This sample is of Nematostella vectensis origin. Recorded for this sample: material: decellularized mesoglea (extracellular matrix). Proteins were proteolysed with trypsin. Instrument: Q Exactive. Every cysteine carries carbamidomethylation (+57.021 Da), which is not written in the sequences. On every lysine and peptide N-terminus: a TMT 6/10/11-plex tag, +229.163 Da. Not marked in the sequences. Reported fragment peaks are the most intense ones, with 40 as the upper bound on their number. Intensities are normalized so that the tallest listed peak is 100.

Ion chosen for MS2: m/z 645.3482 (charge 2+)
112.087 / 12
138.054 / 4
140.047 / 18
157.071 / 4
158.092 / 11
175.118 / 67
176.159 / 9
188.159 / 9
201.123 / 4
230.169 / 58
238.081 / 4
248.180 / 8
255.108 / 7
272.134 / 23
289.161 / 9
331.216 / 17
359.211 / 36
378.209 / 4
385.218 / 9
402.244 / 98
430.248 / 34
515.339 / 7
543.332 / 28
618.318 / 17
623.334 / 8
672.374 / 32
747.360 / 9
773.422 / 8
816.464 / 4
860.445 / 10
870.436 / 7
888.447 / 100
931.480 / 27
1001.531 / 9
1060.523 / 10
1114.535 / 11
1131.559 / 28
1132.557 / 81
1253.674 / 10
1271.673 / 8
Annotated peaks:
112.09  imm R-NH3
158.09  y1-NH3
175.12  y1
230.17  cleaved tag
272.13  y2-NH3
289.16  y2
331.22  a1
359.21  b1
385.22  y3-NH3
402.24  y3
430.25  b2
515.34  a3
543.33  b3
618.32  y5
672.37  b4
747.36  y6
773.42  b5
860.45  y7
870.44  b6-H2O
888.45  b6
931.48  y8
1001.53  b7
Ranking:
  EAIETDINR 0.99
Modified residues: only the fixed ones; Molecular formula: C51[13C]4H93N14[15N]O20; Precursor mass error: -0.6 ppm; Cleavages seen: 8 of 8; Protein: vesicle-fusing ATPase (NEMVEDRAFT_v1g190325, A7SJ61); Residues: 696-704; Organism: Nematostella vectensis; Order not shown by the fragments: none